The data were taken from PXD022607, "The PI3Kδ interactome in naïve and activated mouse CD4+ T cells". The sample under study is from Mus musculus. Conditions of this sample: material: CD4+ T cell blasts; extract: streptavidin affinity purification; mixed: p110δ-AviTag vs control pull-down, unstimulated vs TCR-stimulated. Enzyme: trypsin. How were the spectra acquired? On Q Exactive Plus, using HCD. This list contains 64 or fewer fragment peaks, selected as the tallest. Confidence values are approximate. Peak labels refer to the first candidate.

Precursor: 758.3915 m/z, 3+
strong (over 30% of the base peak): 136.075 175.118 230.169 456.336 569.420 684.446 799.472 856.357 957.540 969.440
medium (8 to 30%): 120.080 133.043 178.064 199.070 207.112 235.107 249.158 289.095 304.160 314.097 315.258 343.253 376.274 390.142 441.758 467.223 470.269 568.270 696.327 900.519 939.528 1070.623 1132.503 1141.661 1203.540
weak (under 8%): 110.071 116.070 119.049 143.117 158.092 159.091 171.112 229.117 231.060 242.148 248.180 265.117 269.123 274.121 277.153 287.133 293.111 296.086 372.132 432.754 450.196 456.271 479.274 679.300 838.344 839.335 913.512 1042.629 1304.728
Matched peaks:
  133.043 immonium C(cam)
  136.075 immonium Y
  143.117 internal GL-28
  158.092 y1-17
  171.112 internal GL
  175.118 y1
  207.112 internal AY-28
  229.117 internal LD
  230.169 cleaved tag
  231.060 internal DD
  235.107 internal AY
  242.148 internal GLA
  249.158 internal YI-28
  265.117 internal TY
  274.121 internal IC(cam)
  277.153 internal YI
  287.133 y2-17
  289.095 internal C(cam)Q
  293.111 internal YE
  304.160 y2
  315.258 a1
  343.253 b1
  372.132 internal C(cam)QT-18
  390.142 internal C(cam)QT
  450.196 y3-17
  456.336 b2
  467.223 y3
  568.270 y4
  569.420 b3
  679.300 y5-17
  684.446 b4
  696.327 y5
  799.472 b5
  838.344 y6-18
  839.335 y6-17
  856.357 y6
  900.519 b6
  939.528 b7-18
  957.540 b7
  969.440 y7
  1042.629 a8
  1070.623 b8
  1132.503 y8
  1141.661 b9
  1203.540 y9
  1304.728 b10
Putative IDs:
#1 (tmt)-ILLDDTGLAYIC(cam)QTYER [almost certain, 99%]
Modified residues: a TMT 6/10/11-plex tag on the N-terminus and carbamidomethylation on C12 | Explained intensity: 85% | Cleavages seen: 16 of 16 | Protein match: CCR4-NOT transcription complex subunit 9 (Cnot9, Q9JKY0) | Organism: Mus musculus | Order not fixed by the main ion series: none